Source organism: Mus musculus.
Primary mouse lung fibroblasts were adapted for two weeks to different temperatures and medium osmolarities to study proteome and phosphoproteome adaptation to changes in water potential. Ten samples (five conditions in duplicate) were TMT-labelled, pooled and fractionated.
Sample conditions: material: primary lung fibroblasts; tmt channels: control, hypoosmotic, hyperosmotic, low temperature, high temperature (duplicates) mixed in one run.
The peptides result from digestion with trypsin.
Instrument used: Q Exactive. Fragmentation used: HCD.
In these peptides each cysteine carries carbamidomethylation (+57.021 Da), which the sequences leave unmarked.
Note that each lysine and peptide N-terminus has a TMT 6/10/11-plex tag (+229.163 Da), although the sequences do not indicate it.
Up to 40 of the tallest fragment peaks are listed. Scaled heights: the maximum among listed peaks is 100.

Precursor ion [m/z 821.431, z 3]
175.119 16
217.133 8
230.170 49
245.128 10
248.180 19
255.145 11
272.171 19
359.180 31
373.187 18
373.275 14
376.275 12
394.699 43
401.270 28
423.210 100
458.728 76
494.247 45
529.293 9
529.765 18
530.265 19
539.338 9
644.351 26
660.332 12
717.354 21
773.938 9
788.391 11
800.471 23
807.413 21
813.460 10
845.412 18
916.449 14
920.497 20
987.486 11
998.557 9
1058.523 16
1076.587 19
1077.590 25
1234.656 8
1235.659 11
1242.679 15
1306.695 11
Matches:
1) GAGGGMGAGAAAVASAGVIYPFQPR: 99%
Formula: C106[13C]4H173N30[15N]O31S; Cleavages seen: 15 of 24; Protein's organism: Mus musculus
Marked peaks: 175.119 (y1), 230.170 (whole tag), 255.145 (y2-NH3), 272.171 (y2), 373.187 (PFQ internal), 529.293 (b5), 530.265 (y4-NH3), 644.351 (y5), 660.332 (b6), 717.354 (b7), 788.391 (b8), 807.413 (y6), 845.412 (b9), 916.449 (b10), 920.497 (y7), 987.486 (b11), 1058.523 (b12), 1076.587 (y9), 1077.590 (y9 iso1), 1234.656 (y11), 1235.659 (y11 iso1)